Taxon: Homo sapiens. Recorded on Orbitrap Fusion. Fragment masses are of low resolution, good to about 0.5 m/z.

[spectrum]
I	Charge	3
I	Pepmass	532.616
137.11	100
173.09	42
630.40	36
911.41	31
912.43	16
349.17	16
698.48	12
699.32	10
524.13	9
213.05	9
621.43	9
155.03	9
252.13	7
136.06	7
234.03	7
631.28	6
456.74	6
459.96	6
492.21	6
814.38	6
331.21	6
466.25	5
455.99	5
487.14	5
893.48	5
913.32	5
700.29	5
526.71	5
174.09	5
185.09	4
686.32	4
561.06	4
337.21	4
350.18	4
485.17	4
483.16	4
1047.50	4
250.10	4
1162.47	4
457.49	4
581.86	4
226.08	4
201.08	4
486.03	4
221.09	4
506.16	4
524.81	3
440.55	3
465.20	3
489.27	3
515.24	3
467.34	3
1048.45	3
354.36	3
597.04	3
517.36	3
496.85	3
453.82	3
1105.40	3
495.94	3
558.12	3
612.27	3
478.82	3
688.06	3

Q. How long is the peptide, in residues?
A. Number of residues: 14.

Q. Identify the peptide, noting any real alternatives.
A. SLK(+8)PDK(+8)PDSEEQAK(+8) (confidence 99%)

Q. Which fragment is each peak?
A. 137.11 [y1-H2O], 155.03 [y1], 173.09 [a2], 201.08 [b2], 226.08 [y2], 354.36 [y3], 465.20 [y4-H2O], 483.16 [y4], 524.13 [y9^2], 581.86 [y10^2], 612.27 [y5], 621.43 [y11-H2O^2], 630.40 [y11^2], 698.48 [y12^2], 814.38 [y7], 911.41 [y8], 912.43 [y8 13C], 1047.50 [y9], 1048.45 [y9 13C], 1162.47 [y10]

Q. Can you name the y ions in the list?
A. y1, y2, y3, y4, y5, y7, y8, y9, y10, y11 and y12.